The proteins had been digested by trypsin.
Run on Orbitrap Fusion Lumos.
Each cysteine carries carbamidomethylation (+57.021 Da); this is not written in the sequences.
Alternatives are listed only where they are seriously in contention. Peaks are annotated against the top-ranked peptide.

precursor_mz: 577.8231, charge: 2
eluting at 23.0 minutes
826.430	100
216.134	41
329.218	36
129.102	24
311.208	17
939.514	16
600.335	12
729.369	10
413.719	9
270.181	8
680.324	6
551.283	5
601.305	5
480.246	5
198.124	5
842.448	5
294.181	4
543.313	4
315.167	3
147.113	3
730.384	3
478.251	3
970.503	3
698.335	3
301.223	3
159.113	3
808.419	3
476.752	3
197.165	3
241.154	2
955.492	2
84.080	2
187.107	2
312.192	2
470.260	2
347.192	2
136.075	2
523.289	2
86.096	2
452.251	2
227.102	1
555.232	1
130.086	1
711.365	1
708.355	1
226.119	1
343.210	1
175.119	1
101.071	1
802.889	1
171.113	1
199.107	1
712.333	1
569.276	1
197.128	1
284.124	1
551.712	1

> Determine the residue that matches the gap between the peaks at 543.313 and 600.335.
Spacing 57.022 -> glycine (G), residue mass 57.021.

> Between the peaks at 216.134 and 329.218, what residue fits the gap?
For a gap of 113.084, the match is leucine or isoleucine (L/I), with residue mass 113.084.

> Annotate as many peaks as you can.
147.113,y1+ +K
347.192,y3+ +AE
543.313,y5+ +PV
600.335,y6+ +G
826.430,y8+ +PE
413.719,y8++
939.514,y9+ +I
470.260,y9++
216.134,b2+ +SK
329.218,b3+ +I
129.102,y1-H2O+
130.086,y1-NH3+
711.365,y7-H2O+
808.419,y8-H2O+
198.124,b2-H2O+
199.107,b2-NH3+
311.208,b3-H2O+
312.192,b3-NH3+
301.223,a3+
171.113,internal VA
197.128,internal PV
227.102,internal PE
284.124,internal PEG
480.246,internal PEGPV
551.283,internal PEGPVA
84.080,K-NH3 immonium
86.096,L/I immonium

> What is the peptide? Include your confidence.
SKIPEGPVAEK (prob. 99%)